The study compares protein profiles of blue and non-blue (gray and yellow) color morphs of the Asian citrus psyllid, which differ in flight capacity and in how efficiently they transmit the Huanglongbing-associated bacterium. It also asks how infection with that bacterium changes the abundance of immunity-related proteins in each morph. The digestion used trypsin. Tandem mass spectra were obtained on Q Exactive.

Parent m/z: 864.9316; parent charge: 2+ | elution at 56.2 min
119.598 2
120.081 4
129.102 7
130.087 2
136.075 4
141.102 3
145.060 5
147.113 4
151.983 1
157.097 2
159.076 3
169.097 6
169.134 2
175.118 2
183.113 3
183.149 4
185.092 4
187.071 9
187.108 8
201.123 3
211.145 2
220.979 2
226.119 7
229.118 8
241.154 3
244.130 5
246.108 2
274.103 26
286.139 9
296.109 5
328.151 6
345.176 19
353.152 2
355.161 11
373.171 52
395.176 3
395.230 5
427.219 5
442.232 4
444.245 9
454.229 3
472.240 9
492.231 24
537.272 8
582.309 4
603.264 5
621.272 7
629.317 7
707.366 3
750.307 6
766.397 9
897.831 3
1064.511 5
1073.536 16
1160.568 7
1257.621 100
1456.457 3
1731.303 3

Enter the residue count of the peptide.
It has 16 residues.

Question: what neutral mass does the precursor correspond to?
By the relation M = (m/z − 1.00728) × 2, M is 1727.849 Da.

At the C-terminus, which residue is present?
Lysine (K)

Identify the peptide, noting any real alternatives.
* VSGEVPSPLLEEPVC[+45.9877]K, high, 99%

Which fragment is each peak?
m/z 147.113: y1
m/z 296.109: y2
m/z 395.176: y3
m/z 492.231: y4
m/z 621.272: y5
m/z 1073.536: y9
m/z 537.272: y9^2
m/z 1160.568: y10
m/z 1257.621: y11
m/z 629.317: y11^2
m/z 187.108: b2
m/z 244.130: b3
m/z 373.171: b4
m/z 472.240: b5
m/z 129.102: y1-H2O
m/z 130.087: y1-NH3
m/z 603.264: y5-H2O
m/z 169.097: b2-H2O
m/z 226.119: b3-H2O
m/z 355.161: b4-H2O
m/z 454.229: b5-H2O
m/z 345.176: a4
m/z 444.245: a5
m/z 145.060: SG internal
m/z 157.097: PS-CO internal
m/z 159.076: GE-CO internal
m/z 183.149: PL-CO internal
m/z 185.092: PS internal
m/z 187.071: GE internal
m/z 201.123: EV-CO internal
m/z 211.145: PL internal
m/z 229.118: EV internal
m/z 274.103: SGE internal
m/z 286.139: GEV internal
m/z 395.230: PSPL internal
m/z 582.309: PLLEE internal

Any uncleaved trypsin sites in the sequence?
Count: 0.

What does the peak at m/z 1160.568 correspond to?
m/z 1160.568 is assigned as y10, that is, the last 10 residues (SPLLEEPVCK), charge 1+.

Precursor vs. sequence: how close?
theoretical_mz=864.9310; error=+0.7 ppm.